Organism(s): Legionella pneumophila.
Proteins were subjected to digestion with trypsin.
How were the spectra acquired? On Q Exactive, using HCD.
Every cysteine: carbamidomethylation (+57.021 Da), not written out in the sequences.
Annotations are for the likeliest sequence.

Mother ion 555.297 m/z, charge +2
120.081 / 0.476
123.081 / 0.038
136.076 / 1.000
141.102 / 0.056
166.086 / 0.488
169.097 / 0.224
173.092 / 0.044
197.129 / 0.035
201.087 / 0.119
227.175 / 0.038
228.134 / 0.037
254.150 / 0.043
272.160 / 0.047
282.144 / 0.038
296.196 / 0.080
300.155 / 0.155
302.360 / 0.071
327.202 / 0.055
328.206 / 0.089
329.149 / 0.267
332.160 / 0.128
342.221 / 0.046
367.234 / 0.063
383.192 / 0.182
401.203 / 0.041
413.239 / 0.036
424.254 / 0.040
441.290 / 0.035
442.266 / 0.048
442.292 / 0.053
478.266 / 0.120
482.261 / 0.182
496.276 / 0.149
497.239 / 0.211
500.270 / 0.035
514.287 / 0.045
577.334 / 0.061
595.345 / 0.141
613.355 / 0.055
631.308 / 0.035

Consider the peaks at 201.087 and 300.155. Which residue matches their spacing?
Gap 99.068: valine (V), residue mass 99.068.

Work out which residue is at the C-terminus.
Phenylalanine, F.

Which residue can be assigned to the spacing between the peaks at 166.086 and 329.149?
The gap equals 163.063 and corresponds to tyrosine (Y), which has a residue mass of 163.063.

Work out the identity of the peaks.
y1 at 166.09; y2 at 329.15; y4 at 497.24; b2 at 201.09; b3 at 300.16; b4 at 413.24; b5 at 514.29; b6 at 613.36; b3-H2O at 282.14; b5-H2O at 496.28; b6-H2O at 595.35; a2 at 173.09; a3 at 272.16; internal-PA-CO at 141.10; internal-PA at 169.10; internal-VP at 197.13; internal-PAY at 332.16; F immonium at 120.08; Y immonium at 136.08

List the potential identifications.
EAVITVPAYF (prob. 99%)